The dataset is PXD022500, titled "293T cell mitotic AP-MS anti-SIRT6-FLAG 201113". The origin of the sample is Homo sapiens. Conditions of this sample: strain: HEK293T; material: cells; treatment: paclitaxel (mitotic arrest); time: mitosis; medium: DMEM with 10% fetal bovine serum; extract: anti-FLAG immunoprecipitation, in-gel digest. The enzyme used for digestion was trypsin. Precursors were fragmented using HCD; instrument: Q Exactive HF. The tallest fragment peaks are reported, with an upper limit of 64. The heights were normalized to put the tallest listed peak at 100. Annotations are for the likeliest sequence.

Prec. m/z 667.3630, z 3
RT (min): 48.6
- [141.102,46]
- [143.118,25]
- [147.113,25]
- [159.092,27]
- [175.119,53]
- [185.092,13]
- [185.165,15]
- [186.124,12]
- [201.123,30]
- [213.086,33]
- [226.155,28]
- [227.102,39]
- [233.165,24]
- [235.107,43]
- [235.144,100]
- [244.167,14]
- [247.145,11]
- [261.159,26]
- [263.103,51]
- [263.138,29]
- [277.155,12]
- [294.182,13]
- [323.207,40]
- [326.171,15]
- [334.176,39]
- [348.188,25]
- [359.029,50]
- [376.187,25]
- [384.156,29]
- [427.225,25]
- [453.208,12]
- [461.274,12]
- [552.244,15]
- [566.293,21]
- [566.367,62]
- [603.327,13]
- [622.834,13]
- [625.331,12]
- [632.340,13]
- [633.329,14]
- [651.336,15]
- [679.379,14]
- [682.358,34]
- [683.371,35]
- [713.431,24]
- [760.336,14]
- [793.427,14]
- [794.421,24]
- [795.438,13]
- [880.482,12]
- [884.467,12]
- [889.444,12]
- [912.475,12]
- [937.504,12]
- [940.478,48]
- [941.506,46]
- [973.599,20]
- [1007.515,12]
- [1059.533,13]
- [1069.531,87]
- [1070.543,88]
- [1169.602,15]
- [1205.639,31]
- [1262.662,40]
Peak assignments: 147.113 is y1 +K, 294.182 is y2 +F, 651.336 is y5 +DEL, 326.171 is y5++, 880.482 is y7 +TK, 1205.639 is y10 +PDI, 603.327 is y10++, 682.358 is b5, 795.438 is b6 +L, 1007.515 is b8 +PD, 277.155 is y2-NH3, 633.329 is y5-H2O, 552.244 is b4-NH3
Peptide matches:
1. K[Carbamidomethyl]YGYILPDITKDELFK [unlikely]
2. [Carbamidomethyl]-KYGYILPDITKDELFK [unlikely]
The site of the modification is ambiguous.
Measured neutral mass: 1999.067 Da